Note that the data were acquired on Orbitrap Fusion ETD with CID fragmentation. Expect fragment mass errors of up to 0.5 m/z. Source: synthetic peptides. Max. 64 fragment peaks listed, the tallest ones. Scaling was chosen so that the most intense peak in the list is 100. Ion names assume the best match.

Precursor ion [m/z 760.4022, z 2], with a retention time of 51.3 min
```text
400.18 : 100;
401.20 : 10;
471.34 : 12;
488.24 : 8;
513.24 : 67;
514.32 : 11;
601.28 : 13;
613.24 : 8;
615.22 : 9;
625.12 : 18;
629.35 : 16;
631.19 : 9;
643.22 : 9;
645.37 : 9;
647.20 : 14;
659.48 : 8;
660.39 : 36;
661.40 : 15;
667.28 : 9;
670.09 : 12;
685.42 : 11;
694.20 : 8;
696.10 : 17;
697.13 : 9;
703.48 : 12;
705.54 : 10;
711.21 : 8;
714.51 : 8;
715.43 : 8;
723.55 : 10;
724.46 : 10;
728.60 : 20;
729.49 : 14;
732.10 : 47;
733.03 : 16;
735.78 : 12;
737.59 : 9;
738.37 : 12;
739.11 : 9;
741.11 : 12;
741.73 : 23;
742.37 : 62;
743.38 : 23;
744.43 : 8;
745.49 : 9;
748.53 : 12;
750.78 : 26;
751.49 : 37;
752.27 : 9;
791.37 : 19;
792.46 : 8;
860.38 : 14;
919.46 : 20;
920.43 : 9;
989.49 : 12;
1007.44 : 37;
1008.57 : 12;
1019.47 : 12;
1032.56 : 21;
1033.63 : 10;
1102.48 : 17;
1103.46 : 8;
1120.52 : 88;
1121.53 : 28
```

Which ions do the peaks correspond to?
m/z 400.18: y3
m/z 513.24: y4
m/z 660.39: y5
m/z 791.37: y6
m/z 919.46: y7
m/z 1032.56: y8
m/z 667.28: y11++
m/z 488.24: b5
m/z 601.28: b6
m/z 860.38: b8
m/z 1007.44: b9
m/z 1120.52: b10
m/z 989.49: b9-H2O
m/z 1102.48: b10-H2O
m/z 751.49: precursor-H2O++
m/z 401.20: y3 isotope
m/z 514.32: y4 isotope
m/z 661.40: y5 isotope
m/z 792.46: y6 isotope
m/z 920.43: y7 isotope
m/z 1008.57: b9 isotope
m/z 1033.63: y8 isotope
m/z 1121.53: b10 isotope

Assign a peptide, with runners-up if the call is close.
VSSDVLQMFLPQR
Probability: 0.99

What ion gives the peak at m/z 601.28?
The peak at m/z 601.28 belongs to b6, i.e. the first 6 residues (VSSDVL), charge 1+.

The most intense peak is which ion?
Assignment for m/z 400.18: y3, i.e. the last 3 residues (PQR), charge 1+.

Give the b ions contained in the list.
b5, b6, b8, b9 and b10.

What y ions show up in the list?
y3, y4, y5, y6, y7, y8 and y11.